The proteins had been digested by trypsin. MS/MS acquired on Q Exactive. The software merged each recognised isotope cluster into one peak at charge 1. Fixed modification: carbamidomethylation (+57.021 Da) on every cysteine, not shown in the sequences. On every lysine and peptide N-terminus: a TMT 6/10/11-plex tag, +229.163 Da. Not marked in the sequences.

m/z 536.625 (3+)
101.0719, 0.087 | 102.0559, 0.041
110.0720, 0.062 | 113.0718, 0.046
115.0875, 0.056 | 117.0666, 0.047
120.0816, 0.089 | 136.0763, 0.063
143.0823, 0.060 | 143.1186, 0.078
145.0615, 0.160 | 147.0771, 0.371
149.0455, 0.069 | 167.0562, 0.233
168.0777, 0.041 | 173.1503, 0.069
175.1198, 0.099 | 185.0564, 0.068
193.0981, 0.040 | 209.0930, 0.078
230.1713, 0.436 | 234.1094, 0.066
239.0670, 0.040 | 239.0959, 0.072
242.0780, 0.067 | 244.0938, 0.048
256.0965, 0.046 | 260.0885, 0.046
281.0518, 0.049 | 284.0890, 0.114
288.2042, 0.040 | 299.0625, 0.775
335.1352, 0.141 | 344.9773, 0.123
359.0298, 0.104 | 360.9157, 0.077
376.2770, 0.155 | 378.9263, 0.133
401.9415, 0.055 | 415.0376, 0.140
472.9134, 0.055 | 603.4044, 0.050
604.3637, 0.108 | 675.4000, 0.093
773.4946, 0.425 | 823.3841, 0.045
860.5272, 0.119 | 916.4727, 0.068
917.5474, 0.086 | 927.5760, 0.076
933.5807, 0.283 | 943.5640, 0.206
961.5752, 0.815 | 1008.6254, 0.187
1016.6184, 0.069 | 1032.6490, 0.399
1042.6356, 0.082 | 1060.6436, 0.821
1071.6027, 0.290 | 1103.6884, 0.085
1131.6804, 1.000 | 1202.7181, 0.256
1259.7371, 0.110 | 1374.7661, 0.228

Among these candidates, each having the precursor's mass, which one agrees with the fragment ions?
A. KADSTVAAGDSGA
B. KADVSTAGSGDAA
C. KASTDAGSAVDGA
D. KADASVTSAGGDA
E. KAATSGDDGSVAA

Choose A, KADSTVAAGDSGA.

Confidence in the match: confident, 99%
Matched peaks:
147.0771: y2
234.1094: y3
773.4946: b3
860.5272: b4
961.5752: b5
1060.6436: b6
1131.6804: b7
1202.7181: b8
1259.7371: b9
1374.7661: b10
943.5640: b5-H2O
1042.6356: b6-H2O
933.5807: a5
1032.6490: a6
1103.6884: a7
115.0875: internal AA-CO
117.0666: internal SG-CO
143.0823: internal AA
145.0615: internal SG
242.0780: internal GDS-H2O
244.0938: internal AGD
260.0885: internal GDS
230.1713: cleaved tag